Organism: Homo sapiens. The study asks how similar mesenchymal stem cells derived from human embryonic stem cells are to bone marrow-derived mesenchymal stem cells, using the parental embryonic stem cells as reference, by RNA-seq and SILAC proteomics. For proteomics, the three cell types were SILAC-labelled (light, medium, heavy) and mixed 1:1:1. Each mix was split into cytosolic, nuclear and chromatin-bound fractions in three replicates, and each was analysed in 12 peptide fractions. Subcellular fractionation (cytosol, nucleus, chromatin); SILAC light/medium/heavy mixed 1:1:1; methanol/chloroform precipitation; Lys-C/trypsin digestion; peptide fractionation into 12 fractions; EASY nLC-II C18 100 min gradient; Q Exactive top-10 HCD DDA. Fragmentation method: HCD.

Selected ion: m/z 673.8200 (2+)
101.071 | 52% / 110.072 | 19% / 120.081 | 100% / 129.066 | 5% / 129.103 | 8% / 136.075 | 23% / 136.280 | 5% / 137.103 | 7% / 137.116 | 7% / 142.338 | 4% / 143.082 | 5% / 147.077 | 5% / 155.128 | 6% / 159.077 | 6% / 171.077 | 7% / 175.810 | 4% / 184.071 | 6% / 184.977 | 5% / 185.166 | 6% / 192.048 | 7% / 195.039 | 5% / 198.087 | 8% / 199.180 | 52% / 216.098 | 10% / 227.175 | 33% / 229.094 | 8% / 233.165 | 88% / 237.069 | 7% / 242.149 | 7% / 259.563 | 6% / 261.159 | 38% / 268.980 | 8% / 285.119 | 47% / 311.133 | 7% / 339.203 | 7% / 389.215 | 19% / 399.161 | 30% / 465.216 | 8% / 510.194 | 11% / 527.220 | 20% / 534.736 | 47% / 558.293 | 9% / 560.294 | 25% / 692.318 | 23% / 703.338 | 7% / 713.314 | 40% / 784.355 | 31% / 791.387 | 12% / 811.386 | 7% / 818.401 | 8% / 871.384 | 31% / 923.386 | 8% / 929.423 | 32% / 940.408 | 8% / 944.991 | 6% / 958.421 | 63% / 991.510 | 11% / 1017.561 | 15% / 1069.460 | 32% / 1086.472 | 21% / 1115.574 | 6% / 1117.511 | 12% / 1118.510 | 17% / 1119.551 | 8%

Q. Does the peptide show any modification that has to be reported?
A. Modifications to report: none.

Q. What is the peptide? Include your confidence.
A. FLQSSASVQNHE [99%]

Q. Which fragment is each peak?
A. 285.119 y2, 399.161 y3, 527.220 y4, 713.314 y6, 784.355 y7, 871.384 y8, 958.421 y9, 1086.472 y10, 261.159 b2, 389.215 b3, 510.194 y4-17, 940.408 y9-18, 1069.460 y10-17, 534.736 y10-18(2+), 703.338 b7-18, 233.165 a2, 159.077 internal SA, 198.087 internal QS-18, 216.098 internal QS, 242.149 internal LQ, 101.071 imm(Q), 110.072 imm(H), 120.081 imm(F)